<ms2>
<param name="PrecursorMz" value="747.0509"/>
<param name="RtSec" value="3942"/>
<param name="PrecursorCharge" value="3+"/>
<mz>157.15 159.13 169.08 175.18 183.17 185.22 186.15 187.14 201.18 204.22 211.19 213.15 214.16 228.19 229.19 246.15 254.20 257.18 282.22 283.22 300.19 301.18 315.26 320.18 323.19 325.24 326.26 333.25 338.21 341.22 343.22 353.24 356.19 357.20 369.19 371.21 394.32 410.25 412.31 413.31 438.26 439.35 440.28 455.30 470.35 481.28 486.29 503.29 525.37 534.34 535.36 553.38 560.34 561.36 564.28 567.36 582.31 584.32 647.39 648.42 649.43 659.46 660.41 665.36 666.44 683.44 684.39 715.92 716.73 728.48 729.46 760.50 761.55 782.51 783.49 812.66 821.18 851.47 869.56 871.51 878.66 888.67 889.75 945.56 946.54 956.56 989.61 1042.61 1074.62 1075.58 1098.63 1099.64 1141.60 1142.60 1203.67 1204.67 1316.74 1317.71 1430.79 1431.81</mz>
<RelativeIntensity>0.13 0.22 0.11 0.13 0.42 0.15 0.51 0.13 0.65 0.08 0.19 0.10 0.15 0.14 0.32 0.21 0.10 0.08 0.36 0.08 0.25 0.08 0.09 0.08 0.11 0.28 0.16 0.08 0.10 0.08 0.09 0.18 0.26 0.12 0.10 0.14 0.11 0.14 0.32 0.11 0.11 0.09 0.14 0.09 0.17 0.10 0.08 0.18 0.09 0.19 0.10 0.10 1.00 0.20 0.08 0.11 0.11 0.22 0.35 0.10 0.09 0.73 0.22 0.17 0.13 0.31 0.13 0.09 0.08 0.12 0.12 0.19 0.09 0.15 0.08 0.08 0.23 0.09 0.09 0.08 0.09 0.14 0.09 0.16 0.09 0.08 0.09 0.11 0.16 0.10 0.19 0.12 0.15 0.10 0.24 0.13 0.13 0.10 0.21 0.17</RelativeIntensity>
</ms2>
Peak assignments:
  204.22 y2
  333.25 y3
  470.35 y4
  584.32 y5
  683.44 y6
  782.51 y7
  945.56 y8
  1074.62 y9
  1203.67 y10
  1316.74 y11
  1430.79 y12
  715.92 y12++
  821.18 y14++
  878.66 y15++
  229.19 b2
  300.19 b3
  371.21 b4
  729.46 b13++
  186.15 y2-H2O
  315.26 y3-H2O
  567.36 y5-NH3
  211.19 b2-H2O
  282.22 b3-H2O
  353.24 b4-H2O
  201.18 a2
  343.22 a4
  647.39 y17+++ or b12++
  684.39 y6 isotope
  783.49 y7 isotope
  946.54 y8 isotope
  1075.58 y9 isotope
  1204.67 y10 isotope
  1317.71 y11 isotope
  1431.81 y12 isotope
Potential peptides:
  EVAALDPINLEEYVVNHEGK 99%
PTMs: none
Chemical formula: C99H155N25O34
Theoretical neutral mass: 2238.1168 Da
Error: +6.3 ppm
Explained intensity: 39%
Backbone bonds with an ion: 16 of 19
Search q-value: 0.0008
Organism: Trypanosoma brucei
Measured neutral mass: 2238.131 Da

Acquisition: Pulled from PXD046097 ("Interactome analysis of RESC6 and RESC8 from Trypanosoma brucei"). The sample analysed here came from Trypanosoma brucei. The sample: strain: procyclic form 29-13; material: mitochondrial extract; extract: streptavidin pulldown of biotinylated proteins; genotype: RESC8-TurboID, RESC14 RNAi. Digested with trypsin. The measurements used Orbitrap Fusion Lumos as the mass spectrometer and HCD for fragmentation. Fragment tolerance: 0.5 m/z.